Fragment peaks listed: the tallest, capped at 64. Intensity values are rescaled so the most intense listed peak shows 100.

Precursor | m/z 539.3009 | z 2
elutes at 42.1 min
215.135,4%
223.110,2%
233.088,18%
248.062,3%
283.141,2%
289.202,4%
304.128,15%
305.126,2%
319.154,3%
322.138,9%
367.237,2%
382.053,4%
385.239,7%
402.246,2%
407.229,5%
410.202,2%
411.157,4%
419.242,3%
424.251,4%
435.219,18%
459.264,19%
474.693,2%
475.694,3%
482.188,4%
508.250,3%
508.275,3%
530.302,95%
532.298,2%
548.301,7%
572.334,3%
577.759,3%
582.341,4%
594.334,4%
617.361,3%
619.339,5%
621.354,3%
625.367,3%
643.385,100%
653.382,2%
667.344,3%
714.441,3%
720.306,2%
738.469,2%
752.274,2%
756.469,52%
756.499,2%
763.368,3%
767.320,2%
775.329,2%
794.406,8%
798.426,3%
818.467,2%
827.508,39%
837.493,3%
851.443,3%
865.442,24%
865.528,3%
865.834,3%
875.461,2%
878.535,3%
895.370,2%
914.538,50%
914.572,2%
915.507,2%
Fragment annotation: 402.246 (y3 +NLR); 459.264 (y4 +G); 530.302 (y5 +A); 643.385 (y6 +L); 756.469 (y7 +L); 827.508 (y8 +A); 914.538 (y9 +S); 322.138 (b3 +YSA); 435.219 (b4 +L); 548.301 (b5 +L); 619.339 (b6 +A); 233.088 (b2-H2O); 304.128 (b3-H2O); 223.110 (a2); 407.229 (a4)
What it could be:
- YSALLAGNLR (confident, 99%)
Formula: C48H80N14O14; Calculated monoisotopic mass: 1076.5978 Da; Error: -9.8 ppm; Bond coverage: 7 of 9; Source protein: Long-chain fatty acid transport protein 3 (SLC27A3, Q5K4L6); Residues whose order the peaks leave open: N8-R10

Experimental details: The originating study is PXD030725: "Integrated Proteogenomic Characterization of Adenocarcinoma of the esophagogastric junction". The sample was sourced from Homo sapiens. Experimental condition: material: esophagogastric junction tissue. The protease here was trypsin. Spectra were acquired on autoflex.